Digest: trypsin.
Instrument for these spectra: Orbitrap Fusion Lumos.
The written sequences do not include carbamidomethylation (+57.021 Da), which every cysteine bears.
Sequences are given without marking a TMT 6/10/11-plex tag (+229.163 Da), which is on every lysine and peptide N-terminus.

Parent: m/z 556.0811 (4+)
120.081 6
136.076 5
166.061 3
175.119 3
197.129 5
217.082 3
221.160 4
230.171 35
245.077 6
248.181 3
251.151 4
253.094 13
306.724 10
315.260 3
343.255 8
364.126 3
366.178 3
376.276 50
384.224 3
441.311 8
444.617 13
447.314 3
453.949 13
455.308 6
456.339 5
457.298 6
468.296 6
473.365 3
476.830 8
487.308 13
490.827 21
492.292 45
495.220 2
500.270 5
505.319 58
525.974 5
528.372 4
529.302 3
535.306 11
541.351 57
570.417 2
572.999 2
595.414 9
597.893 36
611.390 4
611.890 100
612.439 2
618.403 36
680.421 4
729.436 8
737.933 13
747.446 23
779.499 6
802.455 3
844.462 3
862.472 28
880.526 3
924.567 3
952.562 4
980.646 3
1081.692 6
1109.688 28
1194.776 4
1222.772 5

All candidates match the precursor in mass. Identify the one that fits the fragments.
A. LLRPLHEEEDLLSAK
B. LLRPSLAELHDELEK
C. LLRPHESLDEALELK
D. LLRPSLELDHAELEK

Select B (LLRPSLAELHDELEK).

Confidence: firm
Ions assigned: 217.08 internal DE-CO; 230.17 cleaved tag; 245.08 internal DE; 251.15 internal LH; 253.09 internal HD; 306.72 b3(2+); 315.26 a1; 343.26 b1; 366.18 internal LHD; 376.28 y1; 453.95 b10(3+); 455.31 b6(2+); 456.34 b2; 487.31 y2-H2O; 490.83 b7(2+); 492.29 b11(3+); 495.22 internal ELHD; 500.27 y6(2+); 505.32 y2; 535.31 b12(3+); 573.00 b13(3+); 595.41 b3-NH3; 611.89 b9(2+); 612.44 b3; 618.40 y3; 680.42 b10(2+); 729.44 y4-H2O; 737.93 b11(2+); 747.45 y4; 779.50 b5-NH3; 802.46 b12(2+); 844.46 y5-H2O; 862.47 y5; 980.65 b7; 1081.69 a8; 1109.69 b8; 1194.78 a9; 1222.77 b9